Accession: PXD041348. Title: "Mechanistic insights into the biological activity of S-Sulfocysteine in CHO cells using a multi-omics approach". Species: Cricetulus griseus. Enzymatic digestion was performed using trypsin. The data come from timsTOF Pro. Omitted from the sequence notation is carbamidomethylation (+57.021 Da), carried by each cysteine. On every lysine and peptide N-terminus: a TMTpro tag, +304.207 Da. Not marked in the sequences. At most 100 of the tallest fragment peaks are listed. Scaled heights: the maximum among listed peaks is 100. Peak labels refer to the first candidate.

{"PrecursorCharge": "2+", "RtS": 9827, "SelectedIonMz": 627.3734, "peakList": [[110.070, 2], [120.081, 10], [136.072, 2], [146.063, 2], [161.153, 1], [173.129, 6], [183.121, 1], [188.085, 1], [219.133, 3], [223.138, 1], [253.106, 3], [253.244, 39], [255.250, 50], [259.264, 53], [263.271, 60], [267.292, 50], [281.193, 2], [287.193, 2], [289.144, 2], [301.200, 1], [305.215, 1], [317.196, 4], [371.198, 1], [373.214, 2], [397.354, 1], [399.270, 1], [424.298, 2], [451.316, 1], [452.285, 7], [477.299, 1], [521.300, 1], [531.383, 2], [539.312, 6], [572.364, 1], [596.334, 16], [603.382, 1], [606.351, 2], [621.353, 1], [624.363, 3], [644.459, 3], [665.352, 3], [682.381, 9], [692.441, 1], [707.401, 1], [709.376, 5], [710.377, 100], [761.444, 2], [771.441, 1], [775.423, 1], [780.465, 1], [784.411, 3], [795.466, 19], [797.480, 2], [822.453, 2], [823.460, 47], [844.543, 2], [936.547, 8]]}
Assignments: 219.133 y2, 452.285 b1, 539.312 b2, 596.334 b3, 710.377 b4, 823.460 b5, 936.547 b6, 521.300 b2-H2O, 682.381 a4, 795.466 a5, 120.081 imm. F, 305.215 whole tag
Plausible peptides: {"FSGNLLVSL": "99%"}
Modifications: only the fixed ones | Formula: C52[13C]7H97N11[15N]2O16 | Share of listed intensity explained: 41% | Order taken from the database: S8-L9